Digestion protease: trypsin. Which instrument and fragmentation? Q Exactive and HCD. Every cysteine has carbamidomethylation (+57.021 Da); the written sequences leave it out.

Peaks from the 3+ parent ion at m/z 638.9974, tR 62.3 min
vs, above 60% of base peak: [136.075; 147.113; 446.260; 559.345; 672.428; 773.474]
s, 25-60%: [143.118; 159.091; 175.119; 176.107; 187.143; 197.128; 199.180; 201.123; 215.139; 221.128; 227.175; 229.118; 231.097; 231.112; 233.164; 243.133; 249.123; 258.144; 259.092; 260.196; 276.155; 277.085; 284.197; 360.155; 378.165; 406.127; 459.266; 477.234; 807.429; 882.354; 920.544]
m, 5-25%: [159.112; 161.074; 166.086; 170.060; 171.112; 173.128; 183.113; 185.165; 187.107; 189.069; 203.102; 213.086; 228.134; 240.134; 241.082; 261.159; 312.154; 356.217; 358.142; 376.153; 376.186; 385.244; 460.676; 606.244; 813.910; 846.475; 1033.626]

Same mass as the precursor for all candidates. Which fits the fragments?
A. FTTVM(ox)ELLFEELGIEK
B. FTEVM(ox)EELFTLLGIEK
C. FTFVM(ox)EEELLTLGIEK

B

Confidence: 99%
Identified fragments: 143.118 internal-LG-CO; 147.113 y1; 171.112 internal-LG; 187.143 internal-TL-CO; 197.128 internal-TL-H2O; 199.180 internal-LL-CO; 201.123 internal-EV-CO; 203.102 internal-TE-CO; 213.086 internal-TE-H2O; 215.139 internal-TL; 221.128 a2; 227.175 internal-LL; 229.118 internal-EV; 231.097 internal-TE; 231.112 b2-H2O; 233.164 internal-LF-CO; 241.082 internal-EE-H2O; 243.133 internal-EL; 249.123 b2; 258.144 y2-H2O; 259.092 internal-EE; 261.159 internal-LF; 276.155 y2; 277.085 internal-M(ox)E; 284.197 internal-LLG; 358.142 internal-EVM(ox)-H2O; 360.155 b3-H2O; 376.153 internal-EVM(ox); 378.165 b3; 385.244 internal-TLLG; 406.127 internal-M(ox)EE; 446.260 y4; 477.234 b4; 559.345 y5; 672.428 y6; 773.474 y7; 882.354 b7; 920.544 y8; 1033.626 y9